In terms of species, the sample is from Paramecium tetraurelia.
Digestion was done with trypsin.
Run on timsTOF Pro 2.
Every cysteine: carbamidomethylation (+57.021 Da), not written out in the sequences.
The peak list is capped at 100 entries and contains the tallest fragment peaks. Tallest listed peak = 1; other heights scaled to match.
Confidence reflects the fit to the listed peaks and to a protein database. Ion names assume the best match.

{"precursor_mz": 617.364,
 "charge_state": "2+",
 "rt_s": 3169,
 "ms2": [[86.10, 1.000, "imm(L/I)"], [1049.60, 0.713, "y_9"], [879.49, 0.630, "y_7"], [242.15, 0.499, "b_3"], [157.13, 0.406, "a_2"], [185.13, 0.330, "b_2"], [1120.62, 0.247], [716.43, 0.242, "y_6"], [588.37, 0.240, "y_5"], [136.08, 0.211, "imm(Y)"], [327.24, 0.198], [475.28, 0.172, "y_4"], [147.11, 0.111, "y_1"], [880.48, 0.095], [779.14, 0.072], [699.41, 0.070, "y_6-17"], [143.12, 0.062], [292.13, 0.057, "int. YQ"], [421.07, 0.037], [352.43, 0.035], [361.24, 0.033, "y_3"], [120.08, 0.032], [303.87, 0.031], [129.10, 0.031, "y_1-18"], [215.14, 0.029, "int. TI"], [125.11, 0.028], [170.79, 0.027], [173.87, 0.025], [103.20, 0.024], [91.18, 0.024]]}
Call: IAGLYQINTIK (99%)
Chemical formula: C57H96N14O16
Calculated mass: 1232.7129 Da
Matched intensity: 84%
Bonds covered: 8 of 10
Protein's organism: Paramecium tetraurelia
Observed mass: 1232.713 Da